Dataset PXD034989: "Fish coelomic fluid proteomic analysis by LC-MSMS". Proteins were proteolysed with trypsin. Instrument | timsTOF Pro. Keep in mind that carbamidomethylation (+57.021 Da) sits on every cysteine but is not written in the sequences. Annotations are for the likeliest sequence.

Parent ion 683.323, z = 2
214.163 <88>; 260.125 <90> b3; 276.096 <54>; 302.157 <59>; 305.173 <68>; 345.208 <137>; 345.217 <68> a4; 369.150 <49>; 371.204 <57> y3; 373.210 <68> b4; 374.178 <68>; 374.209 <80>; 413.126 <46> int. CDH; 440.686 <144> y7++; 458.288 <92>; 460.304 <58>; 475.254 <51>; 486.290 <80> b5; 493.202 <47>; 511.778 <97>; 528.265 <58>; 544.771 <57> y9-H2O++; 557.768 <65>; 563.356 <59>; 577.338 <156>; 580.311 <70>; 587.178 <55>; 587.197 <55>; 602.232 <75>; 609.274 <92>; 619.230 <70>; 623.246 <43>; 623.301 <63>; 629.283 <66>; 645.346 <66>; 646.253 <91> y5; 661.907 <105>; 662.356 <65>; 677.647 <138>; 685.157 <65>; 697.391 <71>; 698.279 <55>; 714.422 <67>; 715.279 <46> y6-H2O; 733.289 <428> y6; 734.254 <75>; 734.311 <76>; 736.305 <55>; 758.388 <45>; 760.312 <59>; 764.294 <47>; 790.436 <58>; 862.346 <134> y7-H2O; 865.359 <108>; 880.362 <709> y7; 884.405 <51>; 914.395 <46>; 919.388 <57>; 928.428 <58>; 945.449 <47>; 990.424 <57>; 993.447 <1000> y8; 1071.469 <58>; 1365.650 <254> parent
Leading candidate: STAILFSCDHSK
Confidence: 99%
Competing matches: none in contention
Modified residues: only the fixed ones
Monoisotopic mass: 1364.6395 Da
Matched intensity: 49%
Backbone bonds with an ion: 6 of 11
Order not shown by the fragments: S1-A3, C8-D9, H10-K12